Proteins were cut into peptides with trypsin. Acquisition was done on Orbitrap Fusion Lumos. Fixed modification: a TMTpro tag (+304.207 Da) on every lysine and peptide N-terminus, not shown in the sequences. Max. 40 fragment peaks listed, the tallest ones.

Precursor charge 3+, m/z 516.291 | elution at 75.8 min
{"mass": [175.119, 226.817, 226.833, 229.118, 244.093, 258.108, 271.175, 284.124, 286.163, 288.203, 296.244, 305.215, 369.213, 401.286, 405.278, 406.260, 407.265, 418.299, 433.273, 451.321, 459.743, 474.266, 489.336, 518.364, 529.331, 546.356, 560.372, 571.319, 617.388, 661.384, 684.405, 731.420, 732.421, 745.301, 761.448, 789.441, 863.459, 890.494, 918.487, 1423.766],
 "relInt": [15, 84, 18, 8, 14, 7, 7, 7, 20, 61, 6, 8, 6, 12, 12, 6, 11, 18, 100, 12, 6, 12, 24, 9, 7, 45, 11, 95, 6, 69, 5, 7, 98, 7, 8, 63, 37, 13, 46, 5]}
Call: LAAGDMIPADLR
Probability: 99%
Modified residues: only the fixed ones | Formula: C61[13C]7H116N16[15N]2O20S | Backbone bonds with an ion: 10 of 11
Annotated peaks:
175.12,y1
288.20,y2
474.27,y4
571.32,y5
286.16,y5²⁺
684.41,y6
418.30,b1
489.34,b2
560.37,b3
617.39,b4
732.42,b5
863.46,b6
271.18,y2-NH3
229.12,int. DL
244.09,int. AGD
284.12,int. PAD
305.22,whole tag